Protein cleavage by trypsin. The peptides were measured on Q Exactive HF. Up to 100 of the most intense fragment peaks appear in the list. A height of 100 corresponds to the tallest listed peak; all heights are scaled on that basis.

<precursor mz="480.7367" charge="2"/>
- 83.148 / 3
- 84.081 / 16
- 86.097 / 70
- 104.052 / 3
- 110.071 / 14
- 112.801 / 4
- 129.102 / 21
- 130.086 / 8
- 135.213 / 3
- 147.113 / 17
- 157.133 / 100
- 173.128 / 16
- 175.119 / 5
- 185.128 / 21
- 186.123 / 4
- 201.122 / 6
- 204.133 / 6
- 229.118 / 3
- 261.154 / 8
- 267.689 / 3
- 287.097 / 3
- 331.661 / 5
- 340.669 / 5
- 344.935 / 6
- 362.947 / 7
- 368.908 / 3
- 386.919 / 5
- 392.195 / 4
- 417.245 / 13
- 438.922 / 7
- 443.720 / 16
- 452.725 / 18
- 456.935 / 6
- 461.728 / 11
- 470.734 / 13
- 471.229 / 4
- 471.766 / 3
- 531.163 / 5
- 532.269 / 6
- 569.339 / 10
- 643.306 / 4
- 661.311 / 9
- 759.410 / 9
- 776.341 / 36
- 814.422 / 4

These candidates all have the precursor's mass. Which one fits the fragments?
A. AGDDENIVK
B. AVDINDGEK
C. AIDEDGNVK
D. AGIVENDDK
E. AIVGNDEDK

C (AIDEDGNVK).

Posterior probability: 99%
What each peak is:
84.08	K-NH3 immonium
86.10	L/I immonium
129.10	y1-H2O
130.09	y1-NH3
147.11	y1
157.13	a2
185.13	b2
201.12	int(ID-CO)
229.12	int(ID)
287.10	int(DGN)
417.25	y4
532.27	y5
643.31	y6-H2O
661.31	y6
776.34	y7